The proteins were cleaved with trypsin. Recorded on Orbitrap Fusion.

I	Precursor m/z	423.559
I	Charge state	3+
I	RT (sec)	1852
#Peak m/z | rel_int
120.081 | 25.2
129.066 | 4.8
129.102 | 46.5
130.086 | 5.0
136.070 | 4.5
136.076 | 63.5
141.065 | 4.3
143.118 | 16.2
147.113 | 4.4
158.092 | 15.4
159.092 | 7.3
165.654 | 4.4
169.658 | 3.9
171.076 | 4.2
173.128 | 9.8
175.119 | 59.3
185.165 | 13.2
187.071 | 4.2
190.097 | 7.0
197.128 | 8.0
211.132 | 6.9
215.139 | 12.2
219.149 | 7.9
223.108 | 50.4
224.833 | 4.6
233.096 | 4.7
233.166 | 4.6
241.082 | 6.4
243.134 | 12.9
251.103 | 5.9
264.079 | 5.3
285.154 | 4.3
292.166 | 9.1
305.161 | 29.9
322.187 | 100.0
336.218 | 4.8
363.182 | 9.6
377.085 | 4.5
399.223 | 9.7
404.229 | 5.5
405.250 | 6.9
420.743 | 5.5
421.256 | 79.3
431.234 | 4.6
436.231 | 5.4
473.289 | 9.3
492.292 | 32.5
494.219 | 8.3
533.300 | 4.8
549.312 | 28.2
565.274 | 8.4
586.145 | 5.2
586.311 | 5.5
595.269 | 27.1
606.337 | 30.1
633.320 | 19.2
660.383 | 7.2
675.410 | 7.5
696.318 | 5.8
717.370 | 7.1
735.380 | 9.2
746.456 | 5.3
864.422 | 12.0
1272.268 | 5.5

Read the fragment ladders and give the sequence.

The neutral mass calculated from the precursor m/z 423.559 and charge 3+ is 1267.655 Da.

y ladder, starting at 19.018 for water plus a proton, read from the C-terminus:
y1 175.119: +156.101 = R
y2 322.187: +147.068 = F
y3 421.256: +99.069 = V
y4 492.292: +71.036 = A
y5 549.312: +57.020 = G
y6 606.337: +57.025 = G
y7 735.380: +129.043 = E
y8 864.422: +129.042 = E
Subtracting the last y ion from MH+: 404.24 = residues left unassigned

The b-ion series, read from the N-terminus, with a start of 1.007 (one proton):
b2 292.166: +291.159 = a gap that fits K + Y (order open)
b3 405.250: +113.084 = L/I

Together the steps give <291.159>LEEGGAVFR, with each open stretch written as its mass. L is written for L/I.

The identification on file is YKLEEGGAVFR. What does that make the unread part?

YK weighs 291.158, for the gap of 291.159.
Calculated mass 1267.656 Da; observed 1267.655 Da.

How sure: 0.98
Matched peaks:
120.081 → imm. F
129.066 → internal-GA
136.076 → imm. Y
158.092 → y1-NH3
175.119 → y1
187.071 → internal-EG
211.132 → y3++
215.139 → internal-LE-CO
243.134 → internal-LE
285.154 → internal-GGAV
292.166 → b2
305.161 → y2-NH3
322.187 → y2
404.229 → y3-NH3
405.250 → b3
421.256 → y3
492.292 → y4
549.312 → y5
606.337 → y6
717.370 → y7-H2O
735.380 → y7
864.422 → y8